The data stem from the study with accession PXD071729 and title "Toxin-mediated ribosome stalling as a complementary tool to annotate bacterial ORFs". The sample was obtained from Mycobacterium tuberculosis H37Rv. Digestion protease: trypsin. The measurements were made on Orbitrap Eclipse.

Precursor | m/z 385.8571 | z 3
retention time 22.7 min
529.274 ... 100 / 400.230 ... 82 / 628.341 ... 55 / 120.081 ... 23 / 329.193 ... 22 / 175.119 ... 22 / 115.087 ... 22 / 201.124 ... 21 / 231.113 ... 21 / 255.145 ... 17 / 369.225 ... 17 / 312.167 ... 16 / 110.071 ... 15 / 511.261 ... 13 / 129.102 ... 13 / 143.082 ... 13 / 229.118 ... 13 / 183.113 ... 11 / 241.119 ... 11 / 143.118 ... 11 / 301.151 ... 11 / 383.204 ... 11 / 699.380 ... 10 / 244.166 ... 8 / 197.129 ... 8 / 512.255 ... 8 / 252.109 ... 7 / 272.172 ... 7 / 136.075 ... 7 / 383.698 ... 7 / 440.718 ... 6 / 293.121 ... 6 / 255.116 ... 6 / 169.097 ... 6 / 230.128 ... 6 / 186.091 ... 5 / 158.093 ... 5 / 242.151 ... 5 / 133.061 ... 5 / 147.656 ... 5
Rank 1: QFGGHAEKPAN
Assignment confidence: 0.90
Other possibilities: none in contention
Formula: C50H74N16O16 | Calculated mass: 1154.5469 Da | Precursor error: +2.2 ppm | Explained intensity: 12% | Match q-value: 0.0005 | From protein: Probable 6-phosphogluconate dehydrogenase,decarboxylating Gnd2 (gnd2, O06574) | Residues: 330-340 | Organism: Mycobacterium tuberculosis | Neutral mass: 1154.549 Da
Ions assigned: 110.07 [immonium H], 120.08 [immonium F], 133.06 [y1], 255.12 [b5-H2O 2+], 301.15 [y3], 383.70 [y7 2+], 440.72 [y9 2+], 512.26 [b10 2+]
Further peaks fit a co-eluting peptide: AAVEAGPR, 2+, precursor 385.71. Ions: 143.08 [b2], 175.12 [y1], 242.15 [b3], 272.17 [y2], 329.19 [y3], 400.23 [y4], 529.27 [y5], 628.34 [y6], 699.38 [y7]